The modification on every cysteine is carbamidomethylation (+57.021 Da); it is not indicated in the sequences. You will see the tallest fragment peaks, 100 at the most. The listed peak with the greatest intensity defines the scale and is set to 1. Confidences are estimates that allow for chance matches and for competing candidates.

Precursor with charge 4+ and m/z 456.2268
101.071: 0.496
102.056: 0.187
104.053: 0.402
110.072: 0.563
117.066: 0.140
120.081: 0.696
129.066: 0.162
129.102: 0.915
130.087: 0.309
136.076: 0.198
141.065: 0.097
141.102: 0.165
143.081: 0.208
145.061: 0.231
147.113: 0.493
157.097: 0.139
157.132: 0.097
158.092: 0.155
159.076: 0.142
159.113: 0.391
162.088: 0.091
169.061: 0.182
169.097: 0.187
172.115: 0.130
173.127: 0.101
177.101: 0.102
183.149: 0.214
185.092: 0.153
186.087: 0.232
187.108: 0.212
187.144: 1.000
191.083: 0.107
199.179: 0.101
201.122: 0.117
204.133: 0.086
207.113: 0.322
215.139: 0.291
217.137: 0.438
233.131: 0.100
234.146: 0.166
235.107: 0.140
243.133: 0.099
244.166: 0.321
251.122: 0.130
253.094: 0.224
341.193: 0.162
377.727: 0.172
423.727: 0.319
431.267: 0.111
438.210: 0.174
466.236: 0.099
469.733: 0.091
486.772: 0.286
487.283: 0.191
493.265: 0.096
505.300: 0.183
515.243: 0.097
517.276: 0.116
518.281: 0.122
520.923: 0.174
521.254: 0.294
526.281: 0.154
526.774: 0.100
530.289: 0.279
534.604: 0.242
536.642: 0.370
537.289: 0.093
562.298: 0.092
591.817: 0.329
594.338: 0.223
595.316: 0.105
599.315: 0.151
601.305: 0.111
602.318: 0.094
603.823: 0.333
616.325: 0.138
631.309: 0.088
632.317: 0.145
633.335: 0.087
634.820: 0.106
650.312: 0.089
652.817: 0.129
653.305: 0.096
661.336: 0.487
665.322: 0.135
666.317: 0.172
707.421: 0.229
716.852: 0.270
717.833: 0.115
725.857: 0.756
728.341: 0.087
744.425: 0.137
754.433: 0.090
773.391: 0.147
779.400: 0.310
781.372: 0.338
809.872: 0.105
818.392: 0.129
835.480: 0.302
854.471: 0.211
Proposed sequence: VSGQEDFSHQLYQRK [confident, 99%]
Elemental formula: C79H120N24O26
Calculated monoisotopic mass: 1820.8806 Da
Share of listed intensity explained: 39%
Bond coverage: 10 of 14
Protein: Protein angel homolog 1 (ANGEL1, Q9UNK9)
Precursor neutral mass: 1820.878 Da
Stretches of unproven order: V1-S2, G3-Q4, Y12-R14
Labelled peaks:
129.10 y1-H2O
725.86 y11 2+
120.08 immonium F
110.07 immonium H
101.07 immonium Q
147.11 y1
661.34 y10 2+
159.11 a2
781.37 y12-NH3 2+
603.82 y9 2+
130.09 y1-NH3
835.48 y6
486.77 y7 2+
530.29 y8 2+
716.85 y11-H2O 2+
707.42 y5
594.34 y4
187.11 b2
136.08 immonium Y
169.10 b2-H2O
102.06 immonium E
818.39 y13 2+
652.82 y10-NH3 2+
595.32 y9-NH3 2+

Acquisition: The sample was sourced from Homo sapiens. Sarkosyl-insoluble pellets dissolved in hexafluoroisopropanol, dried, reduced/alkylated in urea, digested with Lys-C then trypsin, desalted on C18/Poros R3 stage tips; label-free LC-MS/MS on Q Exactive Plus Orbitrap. Conditions of this sample: material: brain; extract: sarkosyl-insoluble fraction; method: label-free LC-MS/MS, Q Exactive Plus. The proteins had been digested by trypsin. The peptide ions were fragmented by HCD.